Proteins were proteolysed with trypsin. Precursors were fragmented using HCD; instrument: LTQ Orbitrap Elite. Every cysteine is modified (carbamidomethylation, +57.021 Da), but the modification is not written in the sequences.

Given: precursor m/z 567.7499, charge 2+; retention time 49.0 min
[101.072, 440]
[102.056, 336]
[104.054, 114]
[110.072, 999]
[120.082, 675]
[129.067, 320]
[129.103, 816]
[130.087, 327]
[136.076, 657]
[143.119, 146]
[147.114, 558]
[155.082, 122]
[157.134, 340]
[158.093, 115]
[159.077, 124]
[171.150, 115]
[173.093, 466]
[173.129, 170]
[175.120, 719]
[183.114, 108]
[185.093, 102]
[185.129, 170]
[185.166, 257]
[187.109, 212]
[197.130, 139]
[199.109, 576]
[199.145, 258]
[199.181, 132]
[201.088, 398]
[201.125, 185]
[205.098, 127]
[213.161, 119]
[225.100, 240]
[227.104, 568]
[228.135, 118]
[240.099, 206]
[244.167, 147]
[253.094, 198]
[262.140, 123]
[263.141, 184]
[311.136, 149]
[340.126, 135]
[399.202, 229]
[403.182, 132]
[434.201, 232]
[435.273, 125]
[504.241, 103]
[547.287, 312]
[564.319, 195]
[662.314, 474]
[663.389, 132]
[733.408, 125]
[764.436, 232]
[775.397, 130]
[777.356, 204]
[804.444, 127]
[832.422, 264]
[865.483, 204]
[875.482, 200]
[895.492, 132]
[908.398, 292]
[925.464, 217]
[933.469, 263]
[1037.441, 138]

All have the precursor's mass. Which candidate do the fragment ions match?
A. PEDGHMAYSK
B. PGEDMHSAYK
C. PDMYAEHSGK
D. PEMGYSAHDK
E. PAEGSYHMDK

PEMGYSAHDK, option D. Compare the matched b and y ions: 4 for A, 3 for B, 2 for C, 7 for D and 3 for E.

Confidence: high
Peak labels: 147.11 = y1, 262.14 = y2, 399.20 = y3, 777.36 = y7, 908.40 = y8, 1037.44 = y9, 227.10 = b2, 129.10 = y1-H2O, 130.09 = y1-NH3, 199.11 = a2, 102.06 = imm(E), 104.05 = imm(M), 110.07 = imm(H), 136.08 = imm(Y)